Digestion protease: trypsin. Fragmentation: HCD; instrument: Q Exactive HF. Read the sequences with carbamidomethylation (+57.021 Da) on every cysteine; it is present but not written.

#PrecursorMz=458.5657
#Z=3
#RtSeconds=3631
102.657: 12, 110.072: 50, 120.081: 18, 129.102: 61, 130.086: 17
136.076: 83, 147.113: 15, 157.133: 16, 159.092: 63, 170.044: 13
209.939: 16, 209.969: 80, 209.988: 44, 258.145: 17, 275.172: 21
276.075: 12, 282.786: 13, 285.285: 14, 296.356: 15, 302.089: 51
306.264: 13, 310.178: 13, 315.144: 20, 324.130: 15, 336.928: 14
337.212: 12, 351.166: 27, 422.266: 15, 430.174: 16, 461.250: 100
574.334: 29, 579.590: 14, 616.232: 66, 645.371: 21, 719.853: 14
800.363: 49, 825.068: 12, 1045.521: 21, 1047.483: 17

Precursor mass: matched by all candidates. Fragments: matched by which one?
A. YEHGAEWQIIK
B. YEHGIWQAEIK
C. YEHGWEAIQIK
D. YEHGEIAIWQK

(D)

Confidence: almost certain
Assignments: 110.072 H immonium, 129.102 y(1)-H2O, 130.086 y(1)-NH3, 136.076 Y immonium, 147.113 y(1), 159.092 W immonium, 258.145 y(2)-NH3, 275.172 y(2), 315.144 int WQ, 324.130 int EHG, 430.174 b(3), 461.250 y(3), 574.334 y(4), 616.232 b(5), 645.371 y(5), 800.363 b(7)